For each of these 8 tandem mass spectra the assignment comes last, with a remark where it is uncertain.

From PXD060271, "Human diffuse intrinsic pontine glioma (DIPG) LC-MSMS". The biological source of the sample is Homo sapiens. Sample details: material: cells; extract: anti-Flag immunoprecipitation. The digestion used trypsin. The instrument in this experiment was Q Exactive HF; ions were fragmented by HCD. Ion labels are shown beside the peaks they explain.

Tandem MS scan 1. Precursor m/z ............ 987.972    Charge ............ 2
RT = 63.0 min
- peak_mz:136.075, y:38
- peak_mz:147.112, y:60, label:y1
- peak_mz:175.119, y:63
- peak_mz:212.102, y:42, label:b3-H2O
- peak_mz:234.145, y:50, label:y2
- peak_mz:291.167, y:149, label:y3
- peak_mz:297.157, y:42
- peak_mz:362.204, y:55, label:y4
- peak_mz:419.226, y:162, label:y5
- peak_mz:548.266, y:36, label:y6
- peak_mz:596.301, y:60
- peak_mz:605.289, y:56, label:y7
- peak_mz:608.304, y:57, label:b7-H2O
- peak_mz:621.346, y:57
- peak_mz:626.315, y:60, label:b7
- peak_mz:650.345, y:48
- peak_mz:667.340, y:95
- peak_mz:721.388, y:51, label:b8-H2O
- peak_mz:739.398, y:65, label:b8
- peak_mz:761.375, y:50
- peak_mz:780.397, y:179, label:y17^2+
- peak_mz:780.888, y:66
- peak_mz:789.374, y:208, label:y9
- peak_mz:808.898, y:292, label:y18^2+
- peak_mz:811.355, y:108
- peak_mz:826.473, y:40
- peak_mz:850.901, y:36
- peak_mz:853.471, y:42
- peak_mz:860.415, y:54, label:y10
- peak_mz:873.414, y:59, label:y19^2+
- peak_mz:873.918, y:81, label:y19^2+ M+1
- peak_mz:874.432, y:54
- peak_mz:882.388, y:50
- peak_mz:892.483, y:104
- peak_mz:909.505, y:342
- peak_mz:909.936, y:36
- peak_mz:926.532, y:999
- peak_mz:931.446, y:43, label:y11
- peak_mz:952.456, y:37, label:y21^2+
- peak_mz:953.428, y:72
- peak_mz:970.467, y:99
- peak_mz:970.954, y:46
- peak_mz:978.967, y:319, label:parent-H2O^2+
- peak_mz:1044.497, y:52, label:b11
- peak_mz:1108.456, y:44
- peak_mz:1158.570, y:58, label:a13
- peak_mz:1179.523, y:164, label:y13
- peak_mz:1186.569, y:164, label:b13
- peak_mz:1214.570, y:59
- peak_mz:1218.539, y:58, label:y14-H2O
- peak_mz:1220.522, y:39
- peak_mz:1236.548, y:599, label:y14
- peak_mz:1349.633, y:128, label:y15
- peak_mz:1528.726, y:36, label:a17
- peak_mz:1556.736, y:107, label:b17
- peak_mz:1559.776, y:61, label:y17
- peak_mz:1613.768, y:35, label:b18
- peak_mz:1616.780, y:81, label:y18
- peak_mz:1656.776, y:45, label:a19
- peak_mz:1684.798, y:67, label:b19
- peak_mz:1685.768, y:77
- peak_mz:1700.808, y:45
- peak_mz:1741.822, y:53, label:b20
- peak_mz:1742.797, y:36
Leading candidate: ASAEGPLLGPEAAPSGEGAGSK plus a sodium ion in place of a proton (+21.982 Da), site not determined
ID confidence: 90%

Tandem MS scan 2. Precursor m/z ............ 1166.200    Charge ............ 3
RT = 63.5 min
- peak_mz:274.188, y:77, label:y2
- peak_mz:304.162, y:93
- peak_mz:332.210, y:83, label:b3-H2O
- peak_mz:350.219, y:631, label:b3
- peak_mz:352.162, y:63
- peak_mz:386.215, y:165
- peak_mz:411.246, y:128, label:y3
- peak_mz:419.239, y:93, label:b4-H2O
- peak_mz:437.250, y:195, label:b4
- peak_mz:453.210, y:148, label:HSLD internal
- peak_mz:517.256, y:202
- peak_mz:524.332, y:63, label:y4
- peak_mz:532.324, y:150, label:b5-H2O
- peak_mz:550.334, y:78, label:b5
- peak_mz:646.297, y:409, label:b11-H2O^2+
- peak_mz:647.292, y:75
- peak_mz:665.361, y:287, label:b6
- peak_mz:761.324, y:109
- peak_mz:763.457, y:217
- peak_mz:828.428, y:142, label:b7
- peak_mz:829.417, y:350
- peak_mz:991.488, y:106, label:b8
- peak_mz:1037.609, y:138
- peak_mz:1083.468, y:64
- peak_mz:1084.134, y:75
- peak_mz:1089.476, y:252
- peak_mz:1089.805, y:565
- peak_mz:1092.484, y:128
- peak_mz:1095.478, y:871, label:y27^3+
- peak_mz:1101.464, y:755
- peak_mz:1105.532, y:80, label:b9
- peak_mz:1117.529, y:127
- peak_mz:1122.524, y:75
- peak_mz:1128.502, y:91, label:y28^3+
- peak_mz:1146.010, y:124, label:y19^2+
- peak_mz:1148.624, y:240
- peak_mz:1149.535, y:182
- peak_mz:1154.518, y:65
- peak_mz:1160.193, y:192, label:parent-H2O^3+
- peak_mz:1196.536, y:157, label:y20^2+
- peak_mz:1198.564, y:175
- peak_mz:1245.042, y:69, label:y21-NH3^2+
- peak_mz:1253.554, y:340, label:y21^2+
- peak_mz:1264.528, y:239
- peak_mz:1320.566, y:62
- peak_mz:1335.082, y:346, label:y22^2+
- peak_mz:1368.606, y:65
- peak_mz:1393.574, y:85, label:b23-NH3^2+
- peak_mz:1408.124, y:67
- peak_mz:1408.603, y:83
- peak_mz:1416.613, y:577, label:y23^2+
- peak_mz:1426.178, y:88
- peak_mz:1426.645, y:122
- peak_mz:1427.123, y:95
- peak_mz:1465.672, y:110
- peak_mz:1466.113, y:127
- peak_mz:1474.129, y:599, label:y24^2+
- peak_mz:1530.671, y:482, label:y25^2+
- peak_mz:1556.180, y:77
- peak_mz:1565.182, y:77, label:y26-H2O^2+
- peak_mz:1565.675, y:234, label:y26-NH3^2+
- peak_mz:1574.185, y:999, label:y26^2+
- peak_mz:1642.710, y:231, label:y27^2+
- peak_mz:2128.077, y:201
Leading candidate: IVHSLDYYNTCEYPNEDEM[Oxidation]PNRCGIIHVR
ID confidence: 85%
Close rivals: other - 15%
Modified residues: oxidation on M19
Monoisotopic mass: 3495.5646 Da
Bonds covered: 13 of 28

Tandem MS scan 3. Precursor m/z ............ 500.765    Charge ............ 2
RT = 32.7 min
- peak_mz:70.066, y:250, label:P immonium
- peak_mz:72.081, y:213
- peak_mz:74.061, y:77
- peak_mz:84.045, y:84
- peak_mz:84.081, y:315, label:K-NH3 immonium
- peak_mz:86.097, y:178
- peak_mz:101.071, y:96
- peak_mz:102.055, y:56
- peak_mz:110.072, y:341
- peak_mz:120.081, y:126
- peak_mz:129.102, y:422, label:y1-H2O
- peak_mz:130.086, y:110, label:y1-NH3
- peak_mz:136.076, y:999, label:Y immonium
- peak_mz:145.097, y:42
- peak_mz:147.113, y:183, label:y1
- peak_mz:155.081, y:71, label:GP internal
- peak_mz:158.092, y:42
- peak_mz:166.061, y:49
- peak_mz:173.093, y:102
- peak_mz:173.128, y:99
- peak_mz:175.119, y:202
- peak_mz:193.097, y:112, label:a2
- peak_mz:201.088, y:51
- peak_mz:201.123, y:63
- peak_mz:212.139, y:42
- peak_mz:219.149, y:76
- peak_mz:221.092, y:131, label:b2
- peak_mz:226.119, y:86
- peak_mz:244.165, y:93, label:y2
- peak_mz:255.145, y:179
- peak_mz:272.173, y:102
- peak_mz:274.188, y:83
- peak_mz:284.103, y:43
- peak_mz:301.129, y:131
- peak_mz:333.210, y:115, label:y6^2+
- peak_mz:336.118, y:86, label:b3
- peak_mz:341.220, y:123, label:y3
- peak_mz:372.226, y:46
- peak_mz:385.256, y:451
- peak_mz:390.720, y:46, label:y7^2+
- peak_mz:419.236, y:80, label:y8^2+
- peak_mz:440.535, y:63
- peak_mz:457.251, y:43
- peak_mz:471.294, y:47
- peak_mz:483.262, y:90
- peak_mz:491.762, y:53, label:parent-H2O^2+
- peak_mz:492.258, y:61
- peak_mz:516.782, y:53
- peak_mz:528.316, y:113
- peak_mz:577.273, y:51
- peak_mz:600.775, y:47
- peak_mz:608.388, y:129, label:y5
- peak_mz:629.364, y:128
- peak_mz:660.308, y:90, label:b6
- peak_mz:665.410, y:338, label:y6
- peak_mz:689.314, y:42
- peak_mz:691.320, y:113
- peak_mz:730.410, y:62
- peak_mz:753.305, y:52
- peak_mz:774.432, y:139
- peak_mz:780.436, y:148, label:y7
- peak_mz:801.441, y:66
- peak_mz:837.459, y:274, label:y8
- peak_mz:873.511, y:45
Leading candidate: YGDGPR[Methyl]PPK
ID confidence: 90%
Modified residues: methylation on R6
Monoisotopic mass: 999.5138 Da
Bonds covered: 7 of 8

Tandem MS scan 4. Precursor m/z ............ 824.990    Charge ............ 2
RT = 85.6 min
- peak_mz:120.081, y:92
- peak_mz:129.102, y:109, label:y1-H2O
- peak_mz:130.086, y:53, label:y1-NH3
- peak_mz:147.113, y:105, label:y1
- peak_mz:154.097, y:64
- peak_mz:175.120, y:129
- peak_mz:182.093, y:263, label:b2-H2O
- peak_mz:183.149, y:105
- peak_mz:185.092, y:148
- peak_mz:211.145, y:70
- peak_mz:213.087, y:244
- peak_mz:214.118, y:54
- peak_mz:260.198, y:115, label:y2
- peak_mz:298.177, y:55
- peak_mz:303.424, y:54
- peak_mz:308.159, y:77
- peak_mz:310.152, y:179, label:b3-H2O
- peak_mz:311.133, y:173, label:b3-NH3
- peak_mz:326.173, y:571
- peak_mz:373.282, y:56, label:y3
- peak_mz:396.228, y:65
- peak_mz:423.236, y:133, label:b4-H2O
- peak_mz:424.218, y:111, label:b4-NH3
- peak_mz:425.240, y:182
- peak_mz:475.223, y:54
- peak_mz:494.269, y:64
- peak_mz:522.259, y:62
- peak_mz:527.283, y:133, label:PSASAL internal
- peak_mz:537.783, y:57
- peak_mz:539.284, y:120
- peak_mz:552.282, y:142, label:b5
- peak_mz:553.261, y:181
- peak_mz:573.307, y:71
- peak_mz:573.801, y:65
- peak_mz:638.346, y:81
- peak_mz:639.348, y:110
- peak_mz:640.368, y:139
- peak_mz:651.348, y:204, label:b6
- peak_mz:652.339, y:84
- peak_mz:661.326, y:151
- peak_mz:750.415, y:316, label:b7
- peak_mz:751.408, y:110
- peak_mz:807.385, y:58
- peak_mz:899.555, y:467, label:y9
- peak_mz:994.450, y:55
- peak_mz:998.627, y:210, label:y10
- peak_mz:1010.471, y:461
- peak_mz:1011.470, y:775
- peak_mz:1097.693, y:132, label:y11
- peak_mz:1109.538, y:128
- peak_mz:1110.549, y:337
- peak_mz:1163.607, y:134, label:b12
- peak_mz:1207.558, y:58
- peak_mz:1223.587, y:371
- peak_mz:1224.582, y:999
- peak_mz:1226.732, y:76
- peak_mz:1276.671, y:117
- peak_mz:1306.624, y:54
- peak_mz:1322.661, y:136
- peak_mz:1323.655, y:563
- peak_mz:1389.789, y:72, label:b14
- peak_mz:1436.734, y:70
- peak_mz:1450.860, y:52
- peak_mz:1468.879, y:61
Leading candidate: QAQIE[Dehydrated]VVPSASALIIK
ID confidence: 40%
Close rivals: other - 60%

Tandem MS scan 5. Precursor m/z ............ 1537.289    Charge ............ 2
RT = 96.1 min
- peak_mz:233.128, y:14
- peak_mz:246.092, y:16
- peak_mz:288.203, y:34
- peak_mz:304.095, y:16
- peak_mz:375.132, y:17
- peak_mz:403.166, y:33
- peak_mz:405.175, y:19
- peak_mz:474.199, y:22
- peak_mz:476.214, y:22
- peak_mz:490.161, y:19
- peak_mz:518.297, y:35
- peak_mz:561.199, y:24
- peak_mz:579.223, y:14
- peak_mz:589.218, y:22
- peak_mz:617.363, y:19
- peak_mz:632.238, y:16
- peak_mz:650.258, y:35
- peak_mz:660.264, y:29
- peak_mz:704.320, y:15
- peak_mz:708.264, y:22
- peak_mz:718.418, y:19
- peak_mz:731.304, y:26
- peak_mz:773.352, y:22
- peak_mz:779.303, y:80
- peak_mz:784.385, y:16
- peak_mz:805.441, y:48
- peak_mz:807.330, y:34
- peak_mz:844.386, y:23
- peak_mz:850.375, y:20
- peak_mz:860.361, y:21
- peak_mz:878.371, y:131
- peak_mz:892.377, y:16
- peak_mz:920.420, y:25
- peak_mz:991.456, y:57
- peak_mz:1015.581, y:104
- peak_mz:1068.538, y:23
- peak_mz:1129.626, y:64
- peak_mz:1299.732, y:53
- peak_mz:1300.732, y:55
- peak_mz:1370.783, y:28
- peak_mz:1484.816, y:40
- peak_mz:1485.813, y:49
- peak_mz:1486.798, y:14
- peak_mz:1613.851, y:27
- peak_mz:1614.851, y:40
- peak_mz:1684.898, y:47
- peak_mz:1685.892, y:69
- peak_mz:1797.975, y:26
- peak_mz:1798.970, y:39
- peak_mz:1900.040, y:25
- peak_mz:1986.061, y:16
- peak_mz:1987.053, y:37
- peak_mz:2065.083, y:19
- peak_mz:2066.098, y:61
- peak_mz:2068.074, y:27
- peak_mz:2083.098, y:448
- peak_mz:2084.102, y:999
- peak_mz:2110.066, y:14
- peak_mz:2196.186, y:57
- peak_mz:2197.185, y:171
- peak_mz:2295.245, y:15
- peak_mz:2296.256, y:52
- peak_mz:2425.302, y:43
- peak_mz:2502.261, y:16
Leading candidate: no reliable match

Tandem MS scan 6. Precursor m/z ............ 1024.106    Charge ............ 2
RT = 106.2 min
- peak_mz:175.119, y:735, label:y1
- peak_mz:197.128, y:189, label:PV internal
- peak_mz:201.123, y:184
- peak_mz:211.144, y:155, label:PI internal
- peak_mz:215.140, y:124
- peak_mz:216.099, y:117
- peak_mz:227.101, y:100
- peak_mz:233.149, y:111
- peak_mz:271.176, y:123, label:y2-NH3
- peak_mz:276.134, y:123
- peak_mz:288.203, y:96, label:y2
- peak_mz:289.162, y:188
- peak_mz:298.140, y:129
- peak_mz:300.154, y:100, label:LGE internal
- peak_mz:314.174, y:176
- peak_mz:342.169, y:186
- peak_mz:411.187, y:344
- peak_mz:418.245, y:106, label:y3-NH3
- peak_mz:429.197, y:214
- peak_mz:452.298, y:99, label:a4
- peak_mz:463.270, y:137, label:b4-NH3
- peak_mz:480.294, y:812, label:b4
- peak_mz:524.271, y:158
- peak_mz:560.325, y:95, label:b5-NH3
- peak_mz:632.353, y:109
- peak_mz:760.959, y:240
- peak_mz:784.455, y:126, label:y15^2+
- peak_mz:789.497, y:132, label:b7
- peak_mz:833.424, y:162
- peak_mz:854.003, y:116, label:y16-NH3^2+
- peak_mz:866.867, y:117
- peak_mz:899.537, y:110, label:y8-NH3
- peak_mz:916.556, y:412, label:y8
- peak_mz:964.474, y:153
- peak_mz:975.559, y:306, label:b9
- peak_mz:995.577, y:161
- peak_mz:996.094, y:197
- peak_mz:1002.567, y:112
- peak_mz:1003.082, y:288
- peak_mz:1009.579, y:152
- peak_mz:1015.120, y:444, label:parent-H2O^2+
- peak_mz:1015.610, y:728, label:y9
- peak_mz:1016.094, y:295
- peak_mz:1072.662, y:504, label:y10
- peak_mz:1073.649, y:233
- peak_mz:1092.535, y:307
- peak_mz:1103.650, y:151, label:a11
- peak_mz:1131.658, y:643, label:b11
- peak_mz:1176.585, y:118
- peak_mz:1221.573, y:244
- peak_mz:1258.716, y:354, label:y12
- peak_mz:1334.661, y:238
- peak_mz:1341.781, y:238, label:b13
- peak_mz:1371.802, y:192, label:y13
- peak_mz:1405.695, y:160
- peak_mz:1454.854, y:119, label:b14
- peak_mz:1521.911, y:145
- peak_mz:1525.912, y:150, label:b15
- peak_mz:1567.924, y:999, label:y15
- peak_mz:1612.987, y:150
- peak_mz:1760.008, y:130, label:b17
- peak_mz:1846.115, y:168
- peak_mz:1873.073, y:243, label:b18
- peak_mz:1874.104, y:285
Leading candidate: ID[Dehydrated]LRPVLGEGVPILASFLR
ID confidence: 85%
Close rivals: other - 15%
Modified residues: dehydration on D2
Monoisotopic mass: 2046.1990 Da
Bonds covered: 11 of 18

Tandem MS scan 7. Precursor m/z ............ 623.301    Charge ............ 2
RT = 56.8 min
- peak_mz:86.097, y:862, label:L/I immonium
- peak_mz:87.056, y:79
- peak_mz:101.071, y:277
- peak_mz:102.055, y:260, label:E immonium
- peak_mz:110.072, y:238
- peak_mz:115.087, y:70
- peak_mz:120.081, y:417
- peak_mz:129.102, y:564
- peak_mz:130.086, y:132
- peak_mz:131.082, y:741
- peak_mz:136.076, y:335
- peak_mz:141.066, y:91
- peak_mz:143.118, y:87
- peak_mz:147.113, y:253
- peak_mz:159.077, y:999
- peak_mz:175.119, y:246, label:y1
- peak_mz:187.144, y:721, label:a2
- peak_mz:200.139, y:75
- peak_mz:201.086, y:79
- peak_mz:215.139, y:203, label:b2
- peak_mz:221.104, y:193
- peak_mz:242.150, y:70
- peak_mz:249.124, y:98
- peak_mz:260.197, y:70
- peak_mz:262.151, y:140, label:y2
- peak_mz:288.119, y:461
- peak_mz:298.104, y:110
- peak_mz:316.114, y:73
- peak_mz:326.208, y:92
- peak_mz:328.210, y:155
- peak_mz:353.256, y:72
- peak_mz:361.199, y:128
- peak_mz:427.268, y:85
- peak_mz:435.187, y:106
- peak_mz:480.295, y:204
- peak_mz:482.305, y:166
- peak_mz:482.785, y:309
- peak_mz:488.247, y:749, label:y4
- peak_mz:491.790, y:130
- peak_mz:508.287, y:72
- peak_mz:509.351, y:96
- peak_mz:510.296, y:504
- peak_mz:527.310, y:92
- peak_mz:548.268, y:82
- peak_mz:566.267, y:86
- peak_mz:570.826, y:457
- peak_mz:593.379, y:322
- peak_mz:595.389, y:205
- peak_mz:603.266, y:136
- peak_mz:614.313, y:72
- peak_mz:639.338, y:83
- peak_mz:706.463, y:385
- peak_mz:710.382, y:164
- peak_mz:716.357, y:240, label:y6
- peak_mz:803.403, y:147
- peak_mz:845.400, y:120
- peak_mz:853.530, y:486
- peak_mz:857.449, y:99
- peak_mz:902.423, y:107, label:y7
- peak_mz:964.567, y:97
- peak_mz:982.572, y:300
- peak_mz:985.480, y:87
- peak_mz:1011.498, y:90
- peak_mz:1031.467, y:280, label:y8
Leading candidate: TLEE[Carbamidomethyl]LDPESR
ID confidence: 40%
Close rivals: TLE[Carbamidomethyl]ELDPESR - 35%; other - 25%
The site of the modification is ambiguous.

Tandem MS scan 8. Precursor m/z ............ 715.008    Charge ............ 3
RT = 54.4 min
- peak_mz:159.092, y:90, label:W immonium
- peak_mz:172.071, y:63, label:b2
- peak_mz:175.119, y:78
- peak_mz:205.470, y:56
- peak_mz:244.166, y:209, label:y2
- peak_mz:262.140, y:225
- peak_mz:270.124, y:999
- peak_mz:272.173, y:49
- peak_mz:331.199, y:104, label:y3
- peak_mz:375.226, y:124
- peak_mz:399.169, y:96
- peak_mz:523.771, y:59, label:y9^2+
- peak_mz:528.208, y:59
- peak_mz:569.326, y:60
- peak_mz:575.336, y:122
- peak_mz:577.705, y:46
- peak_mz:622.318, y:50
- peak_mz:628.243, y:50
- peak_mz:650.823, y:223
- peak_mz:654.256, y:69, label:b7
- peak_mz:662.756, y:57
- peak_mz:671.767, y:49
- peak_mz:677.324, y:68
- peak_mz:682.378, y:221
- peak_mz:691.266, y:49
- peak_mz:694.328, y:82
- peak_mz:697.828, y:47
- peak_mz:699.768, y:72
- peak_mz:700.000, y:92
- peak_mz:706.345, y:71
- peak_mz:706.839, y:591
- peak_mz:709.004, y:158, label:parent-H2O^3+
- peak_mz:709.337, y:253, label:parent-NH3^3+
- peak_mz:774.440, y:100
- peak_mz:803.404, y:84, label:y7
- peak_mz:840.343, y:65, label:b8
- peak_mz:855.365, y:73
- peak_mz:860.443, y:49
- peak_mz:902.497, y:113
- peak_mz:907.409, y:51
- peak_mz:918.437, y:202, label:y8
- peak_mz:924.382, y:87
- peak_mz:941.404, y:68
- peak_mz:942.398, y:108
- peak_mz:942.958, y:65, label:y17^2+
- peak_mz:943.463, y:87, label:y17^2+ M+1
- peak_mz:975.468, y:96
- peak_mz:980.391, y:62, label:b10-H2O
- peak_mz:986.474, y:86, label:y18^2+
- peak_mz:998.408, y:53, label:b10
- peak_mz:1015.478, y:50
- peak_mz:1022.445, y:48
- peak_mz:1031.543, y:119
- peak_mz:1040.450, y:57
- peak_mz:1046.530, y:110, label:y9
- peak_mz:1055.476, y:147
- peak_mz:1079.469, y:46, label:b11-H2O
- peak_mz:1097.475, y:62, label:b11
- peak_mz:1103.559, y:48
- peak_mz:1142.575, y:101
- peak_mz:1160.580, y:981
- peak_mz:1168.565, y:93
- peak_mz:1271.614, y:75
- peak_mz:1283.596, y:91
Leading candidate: [Carbamidomethyl]-GGSGSHNWGTVKDELTESPK
ID confidence: 55%
Close rivals: GGSGSH[Carbamidomethyl]NWGTVKDELTESPK - 5%; other - 40%
The site of the modification is ambiguous.